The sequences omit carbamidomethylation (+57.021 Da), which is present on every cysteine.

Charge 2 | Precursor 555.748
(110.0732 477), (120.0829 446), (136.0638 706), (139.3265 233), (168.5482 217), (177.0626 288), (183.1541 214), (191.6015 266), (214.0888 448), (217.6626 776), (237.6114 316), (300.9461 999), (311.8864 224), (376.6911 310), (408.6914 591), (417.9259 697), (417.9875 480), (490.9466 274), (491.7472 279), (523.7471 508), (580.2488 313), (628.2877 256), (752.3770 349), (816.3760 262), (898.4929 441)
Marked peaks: immonium H at 110.07, immonium F at 120.08, y6-CH4SO++ at 376.69, y6++ at 408.69, y4 at 580.25, y6 at 816.38
Call: FM(+15.99)HVEEM(+15.99)R
Chance of being right: 90%
PTMs: oxidation on M2 and oxidation on M7; Share of listed intensity explained: 23%; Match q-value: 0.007; Taxon: Brochothrix thermosphacta

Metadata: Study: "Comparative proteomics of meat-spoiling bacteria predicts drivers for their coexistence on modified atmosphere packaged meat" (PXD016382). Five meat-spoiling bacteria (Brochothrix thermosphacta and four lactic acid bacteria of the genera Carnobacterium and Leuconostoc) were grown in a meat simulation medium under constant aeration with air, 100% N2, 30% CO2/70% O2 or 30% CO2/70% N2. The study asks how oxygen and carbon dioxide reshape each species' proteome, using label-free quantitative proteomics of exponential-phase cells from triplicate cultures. Experimental condition: material: bacterial cells; medium: meat simulation medium; time: exponential growth phase. Digested with trypsin. Setup: Q Exactive HF-X, HCD.